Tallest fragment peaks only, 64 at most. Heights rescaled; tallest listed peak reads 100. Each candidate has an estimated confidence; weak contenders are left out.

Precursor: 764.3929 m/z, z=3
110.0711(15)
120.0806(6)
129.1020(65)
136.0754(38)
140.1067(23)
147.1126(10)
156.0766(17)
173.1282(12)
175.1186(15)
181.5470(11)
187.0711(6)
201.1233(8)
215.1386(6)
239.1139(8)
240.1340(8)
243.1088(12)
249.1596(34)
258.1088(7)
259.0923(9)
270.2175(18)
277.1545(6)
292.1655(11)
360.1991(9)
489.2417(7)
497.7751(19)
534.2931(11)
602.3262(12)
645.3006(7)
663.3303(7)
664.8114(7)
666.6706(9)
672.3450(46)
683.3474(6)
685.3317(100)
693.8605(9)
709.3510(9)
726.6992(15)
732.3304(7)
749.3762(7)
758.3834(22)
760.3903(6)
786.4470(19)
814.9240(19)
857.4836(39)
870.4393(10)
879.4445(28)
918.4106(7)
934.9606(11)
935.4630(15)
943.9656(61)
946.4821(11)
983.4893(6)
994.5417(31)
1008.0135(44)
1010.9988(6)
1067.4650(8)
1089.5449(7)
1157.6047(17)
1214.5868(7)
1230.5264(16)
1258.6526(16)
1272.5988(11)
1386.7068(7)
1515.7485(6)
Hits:
  LYKEELEQTYHAK(+56.03)LENAR, probability 90%
PTMs: propionylation on K13
Elemental formula: C102H159N27O33
Calculated monoisotopic mass: 2290.1594 Da
Precursor mass error: -1.1 ppm
Share of listed intensity explained: 59%
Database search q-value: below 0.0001
From protein: Lamin-B1 (LMNB1, P20700)
Taxon: Homo sapiens
Order taken from the database: N16-A17
Marked peaks:
H immonium: 110.0711
Y immonium: 136.0754
y1: 175.1186
a2: 249.1596
int EQ: 258.1088
int EE: 259.0923
b2: 277.1545
int YK: 292.1655
y3: 360.1991
y4: 489.2417
y8++: 497.7751
b4: 534.2931
y5: 602.3262
b5: 663.3303
y16+++: 672.3450
y11++: 693.8605
y17+++: 726.6992
y12-H2O++: 749.3762
y12++: 758.3834
y6: 786.4470
y13++: 814.9240
y7: 857.4836
y14-H2O++: 870.4393
y14++: 879.4445
y15-H2O++: 934.9606
y15-H2O++ isotope: 935.4630
y15++: 943.9656
y8: 994.5417
y16++: 1008.0135
y17++: 1089.5449
y9: 1157.6047
y10: 1258.6526
y11: 1386.7068
y12: 1515.7485

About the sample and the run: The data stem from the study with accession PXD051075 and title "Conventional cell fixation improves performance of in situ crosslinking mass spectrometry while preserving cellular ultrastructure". Species listed for the study: Escherichia coli and Homo sapiens. Sample conditions: strain: A549; material: cells; treatment: no fixation; dose: 1 mM labeling reagent; time: 30 min labeling; medium: Ham's F-12K with 10% FBS. The enzyme used for digestion was trypsin. Spectra were recorded on Orbitrap Eclipse using HCD fragmentation.